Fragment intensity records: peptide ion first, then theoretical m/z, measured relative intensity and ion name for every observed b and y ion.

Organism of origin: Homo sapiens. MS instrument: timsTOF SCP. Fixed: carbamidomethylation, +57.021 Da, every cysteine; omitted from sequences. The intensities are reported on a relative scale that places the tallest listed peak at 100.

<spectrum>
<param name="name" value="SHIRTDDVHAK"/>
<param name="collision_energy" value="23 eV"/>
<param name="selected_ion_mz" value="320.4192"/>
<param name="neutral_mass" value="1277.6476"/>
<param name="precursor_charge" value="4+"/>
<mz>218.150 355.209 355.683 413.196 454.277 684.331 710.358 825.385</mz>
<relInt>77 52 100 70 71 60 27 35</relInt>
<annotation>"y2" "y3" "b6++" "b7++" "y4" "y6" "b6" "b7"</annotation>
</spectrum>

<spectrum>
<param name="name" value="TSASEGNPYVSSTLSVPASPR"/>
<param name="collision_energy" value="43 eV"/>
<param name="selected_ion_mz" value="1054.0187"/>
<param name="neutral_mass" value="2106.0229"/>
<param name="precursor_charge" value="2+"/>
<mz>527.294 626.362 647.263 713.394 826.478 907.379 1006.448 1093.480 1101.590 1394.643 1460.774</mz>
<relInt>59 41 45 52 100 70 53 52 38 85 25</relInt>
<annotation>"y5" "y6" "b7" "y7" "y8" "b9" "b10" "b11" "y11" "b14" "y14"</annotation>
</spectrum>

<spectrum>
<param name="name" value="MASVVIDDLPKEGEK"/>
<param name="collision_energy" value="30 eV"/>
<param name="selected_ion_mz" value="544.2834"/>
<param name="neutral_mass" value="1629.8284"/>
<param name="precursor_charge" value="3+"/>
<mz>290.117 462.219 621.832 687.367 800.451 915.478 1030.505</mz>
<relInt>89 48 100 47 18 92 44</relInt>
<annotation>"b3" "y4" "y11++" "y6" "y7" "y8" "y9"</annotation>
</spectrum>

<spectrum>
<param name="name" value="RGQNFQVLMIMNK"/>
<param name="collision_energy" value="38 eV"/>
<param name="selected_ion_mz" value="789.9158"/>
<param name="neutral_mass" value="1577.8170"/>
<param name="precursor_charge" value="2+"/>
<mz>261.156 392.196 456.231 505.280 603.300 636.321 731.358 749.405 830.427 943.511 1074.551 1187.635 1432.719</mz>
<relInt>74 100 37 45 35 47 42 7 92 37 83 46 14</relInt>
<annotation>"y2" "y3" "b4" "y4" "b5" "y5" "b6" "y6" "b7" "b8" "b9" "b10" "b12"</annotation>
</spectrum>